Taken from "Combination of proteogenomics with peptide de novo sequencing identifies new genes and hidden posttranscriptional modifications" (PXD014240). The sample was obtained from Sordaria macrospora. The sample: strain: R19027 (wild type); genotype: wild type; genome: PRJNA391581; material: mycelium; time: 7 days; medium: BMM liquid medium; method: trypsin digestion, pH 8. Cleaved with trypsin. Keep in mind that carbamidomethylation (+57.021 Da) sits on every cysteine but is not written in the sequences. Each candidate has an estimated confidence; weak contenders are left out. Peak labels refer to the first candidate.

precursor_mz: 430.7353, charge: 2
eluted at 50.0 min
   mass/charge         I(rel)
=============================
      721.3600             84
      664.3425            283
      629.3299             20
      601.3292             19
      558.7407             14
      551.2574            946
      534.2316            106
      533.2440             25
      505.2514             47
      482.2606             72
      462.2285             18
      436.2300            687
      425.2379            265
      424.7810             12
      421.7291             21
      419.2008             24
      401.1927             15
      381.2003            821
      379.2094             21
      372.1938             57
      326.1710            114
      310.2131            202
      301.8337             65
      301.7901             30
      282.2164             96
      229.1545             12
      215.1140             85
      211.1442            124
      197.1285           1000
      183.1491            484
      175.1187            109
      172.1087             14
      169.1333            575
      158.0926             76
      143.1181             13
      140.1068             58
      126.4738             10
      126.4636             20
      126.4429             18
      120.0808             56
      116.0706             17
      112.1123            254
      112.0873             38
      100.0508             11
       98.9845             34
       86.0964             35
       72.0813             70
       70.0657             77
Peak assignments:
mz,ion
175.12,y1 +R
436.23,y3 +FN
551.26,y4 +D
310.21,b3 +LVP
425.24,b4 +D
158.09,y1-NH3
419.20,y3-NH3
533.24,y4-H2O
534.23,y4-NH3
282.22,a3
421.73,parent-H2O(2+)
70.07,Imm-P
72.08,Imm-V
86.10,Imm-L/I
112.09,Imm-R-NH3
120.08,Imm-F
Call: LVPDFNR
Confidence: toss-up, 60%
Runners-up: none
Neutral mass: 859.456 Da